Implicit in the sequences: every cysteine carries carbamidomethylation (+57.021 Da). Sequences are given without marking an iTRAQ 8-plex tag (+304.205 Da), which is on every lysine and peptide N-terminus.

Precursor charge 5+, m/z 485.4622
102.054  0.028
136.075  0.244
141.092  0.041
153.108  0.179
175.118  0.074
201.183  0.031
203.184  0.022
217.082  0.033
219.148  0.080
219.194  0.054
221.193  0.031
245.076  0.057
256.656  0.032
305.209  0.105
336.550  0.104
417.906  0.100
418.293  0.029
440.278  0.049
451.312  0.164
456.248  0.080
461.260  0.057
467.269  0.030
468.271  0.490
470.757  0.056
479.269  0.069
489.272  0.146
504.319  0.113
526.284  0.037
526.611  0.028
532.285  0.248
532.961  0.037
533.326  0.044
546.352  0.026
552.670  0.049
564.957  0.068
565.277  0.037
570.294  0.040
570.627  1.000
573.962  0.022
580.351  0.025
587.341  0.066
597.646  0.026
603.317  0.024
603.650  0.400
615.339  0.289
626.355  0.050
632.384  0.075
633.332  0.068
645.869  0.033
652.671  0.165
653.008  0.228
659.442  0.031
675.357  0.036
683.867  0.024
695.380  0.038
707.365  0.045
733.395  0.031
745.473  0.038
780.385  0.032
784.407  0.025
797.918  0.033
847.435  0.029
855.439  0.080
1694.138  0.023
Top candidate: YFVDEVDEDKRPFR
Confidence: 0.99
Chemical formula: C96[13C]14H167N27[15N]2O32
Error: +0.2 ppm
Explained intensity: 71%
Source protein: Large ribosomal subunit protein uL18 C-terminal eukaryotes domain-containing protein (PTTT1_LOCUS2792, A0A8J9RYD6)
Protein positions: 138-151
Order taken from the database: E8-D9, K10-F13
Fragment assignments: 102.054 -> immonium E; 136.075 -> immonium Y; 175.118 -> y1; 217.082 -> internal-DE-CO; 245.076 -> internal-DE; 305.209 -> whole tag; 336.550 -> y5^3; 417.906 -> y7^3; 440.278 -> a1; 456.248 -> y8^3; 468.271 -> b1; 489.272 -> y9^3; 504.319 -> y5^2; 532.285 -> y10^3; 570.627 -> y11^3; 587.341 -> a2; 603.650 -> y12^3; 615.339 -> b2; 626.355 -> y7^2; 652.671 -> y13^3; 653.008 -> y13^3 13C; 675.357 -> y8-NH3^2; 683.867 -> y8^2; 733.395 -> y9^2; 797.918 -> y10^2; 855.439 -> y11^2

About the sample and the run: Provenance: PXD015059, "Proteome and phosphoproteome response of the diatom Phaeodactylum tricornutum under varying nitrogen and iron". Organism: Phaeodactylum tricornutum. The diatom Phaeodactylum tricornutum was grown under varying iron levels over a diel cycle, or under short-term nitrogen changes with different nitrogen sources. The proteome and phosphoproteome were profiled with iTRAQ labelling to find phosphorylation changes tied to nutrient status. Recorded for this sample: material: cells. Enzyme used for proteolysis: trypsin. Instrument used: LTQ Orbitrap Velos.